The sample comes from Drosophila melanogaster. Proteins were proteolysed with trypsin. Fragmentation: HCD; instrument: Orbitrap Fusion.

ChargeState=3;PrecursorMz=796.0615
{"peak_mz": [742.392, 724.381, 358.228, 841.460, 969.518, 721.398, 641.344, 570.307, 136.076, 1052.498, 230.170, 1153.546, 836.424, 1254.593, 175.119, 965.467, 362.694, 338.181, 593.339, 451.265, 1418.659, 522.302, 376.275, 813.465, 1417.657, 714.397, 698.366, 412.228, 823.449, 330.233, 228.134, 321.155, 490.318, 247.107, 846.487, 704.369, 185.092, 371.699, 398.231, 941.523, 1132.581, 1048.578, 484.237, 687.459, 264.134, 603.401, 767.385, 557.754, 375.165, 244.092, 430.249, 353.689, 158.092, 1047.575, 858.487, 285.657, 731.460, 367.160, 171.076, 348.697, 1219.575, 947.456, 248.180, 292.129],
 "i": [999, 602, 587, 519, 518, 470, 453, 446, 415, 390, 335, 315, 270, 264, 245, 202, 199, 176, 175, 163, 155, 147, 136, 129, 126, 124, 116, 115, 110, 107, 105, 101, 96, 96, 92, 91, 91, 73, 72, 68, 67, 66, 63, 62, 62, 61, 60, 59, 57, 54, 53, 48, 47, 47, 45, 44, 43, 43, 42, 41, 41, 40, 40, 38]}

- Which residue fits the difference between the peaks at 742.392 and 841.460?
  The gap comes to 99.068. The residue that fits is valine (V), residue mass 99.068.

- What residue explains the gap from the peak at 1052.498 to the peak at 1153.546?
  The match is threonine (T): gap 101.048, residue mass 101.048.

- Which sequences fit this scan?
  {"(tmt)-QPDATVQYTTSEDQAALYR": "firm, 99%"}

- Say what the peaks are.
  175.119 = y1, 338.181 = y2, 451.265 = y3, 522.302 = y4, 593.339 = y5, 721.398 = y6, 836.424 = y7, 965.467 = y8, 1052.498 = y9, 1153.546 = y10, 1254.593 = y11, 1417.657 = y12, 358.228 = b1, 570.307 = b3, 641.344 = b4, 742.392 = b5, 841.460 = b6, 969.518 = b7, 1132.581 = b8, 158.092 = y1-NH3, 321.155 = y2-NH3, 704.369 = y6-NH3, 947.456 = y8-H2O, 724.381 = b5-H2O, 823.449 = b6-H2O, 330.233 = a1, 714.397 = a5, 813.465 = a6, 941.523 = a7, 228.134 = internal-VQ, 244.092 = internal-DQ, 264.134 = internal-QY-CO, 292.129 = internal-QY, 484.237 = internal-PDATV, 136.076 = immonium Y, 230.170 = tag ion, 1418.659 = y12 M+1

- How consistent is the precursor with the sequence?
  The calculated m/z is 796.0623, so the error is -1.0 ppm.

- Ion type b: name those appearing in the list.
  b1, b3, b4, b5, b6, b7 and b8.